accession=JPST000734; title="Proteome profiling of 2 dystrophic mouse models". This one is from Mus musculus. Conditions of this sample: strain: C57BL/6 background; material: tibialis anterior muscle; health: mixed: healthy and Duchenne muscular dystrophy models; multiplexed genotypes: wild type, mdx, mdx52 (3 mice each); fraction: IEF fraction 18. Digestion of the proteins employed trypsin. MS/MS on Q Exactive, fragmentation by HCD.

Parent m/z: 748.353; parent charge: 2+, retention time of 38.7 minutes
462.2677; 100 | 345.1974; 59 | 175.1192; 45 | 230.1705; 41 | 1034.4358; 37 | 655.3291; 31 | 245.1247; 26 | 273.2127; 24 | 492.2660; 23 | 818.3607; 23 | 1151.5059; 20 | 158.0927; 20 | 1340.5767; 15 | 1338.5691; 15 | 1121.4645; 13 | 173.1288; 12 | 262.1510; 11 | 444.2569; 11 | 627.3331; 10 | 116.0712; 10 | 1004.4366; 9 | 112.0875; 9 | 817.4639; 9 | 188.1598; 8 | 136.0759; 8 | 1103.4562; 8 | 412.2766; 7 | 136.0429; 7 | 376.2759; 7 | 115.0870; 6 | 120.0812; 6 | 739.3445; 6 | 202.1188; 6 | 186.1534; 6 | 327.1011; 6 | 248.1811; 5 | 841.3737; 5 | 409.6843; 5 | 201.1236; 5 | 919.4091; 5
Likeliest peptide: (tmt)-DFYM(diox)TDSISR
Estimated confidence: 0.90
Formula: C61[13C]4H99N14[15N]O23S
Monoisotopic mass: 1494.6863 Da
Explained intensity: 81%
Measured neutral mass: 1494.691 Da
Assignments:
R-17 immonium 112.0875
F immonium 120.0812
Y immonium 136.0759
y1-17 158.0927
SI-28 internal 173.1288
y1 175.1192
SI internal 201.1236
whole tag 230.1705
y2-17 245.1247
y2 262.1510
YM(diox) internal 327.1011
b1 345.1974
y4-18 444.2569
y4 462.2677
b2 492.2660
a3 627.3331
b3 655.3291
p-18^2 739.3445
b4 818.3607
y7 841.3737
b5 919.4091
y8 1004.4366
b6 1034.4358
b7-18 1103.4562
b7 1121.4645
y9 1151.5059